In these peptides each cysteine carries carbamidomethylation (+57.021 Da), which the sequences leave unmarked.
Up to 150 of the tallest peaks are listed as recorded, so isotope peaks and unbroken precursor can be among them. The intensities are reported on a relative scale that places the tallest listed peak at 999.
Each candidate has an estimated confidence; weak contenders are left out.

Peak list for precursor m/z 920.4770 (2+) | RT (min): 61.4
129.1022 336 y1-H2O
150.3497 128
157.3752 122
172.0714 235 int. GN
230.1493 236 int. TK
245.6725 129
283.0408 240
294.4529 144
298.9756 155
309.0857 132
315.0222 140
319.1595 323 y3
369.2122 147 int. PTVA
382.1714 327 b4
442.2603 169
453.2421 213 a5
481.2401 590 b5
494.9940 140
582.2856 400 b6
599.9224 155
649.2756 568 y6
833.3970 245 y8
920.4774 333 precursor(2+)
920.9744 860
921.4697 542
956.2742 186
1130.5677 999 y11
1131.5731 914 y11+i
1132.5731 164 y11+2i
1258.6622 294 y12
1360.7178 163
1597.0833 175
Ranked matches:
1. [Gln->pyro-Glu]-QVGNVTKPTVAISQDGDK: 0.90
Mods: cyclisation to pyroglutamate on the N-terminus
Formula: C78H130N22O29
Calculated mass: 1838.9374 Da
Precursor mass error: +1.1 ppm
Share of listed intensity explained: 64%
Bond coverage: 7 of 17

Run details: In terms of species, the sample is from Sparus aurata. Recorded for this sample: material: liver; trial: overcrowding; time: 54 days. Proteolysis: trypsin. These spectra were measured on Q Exactive.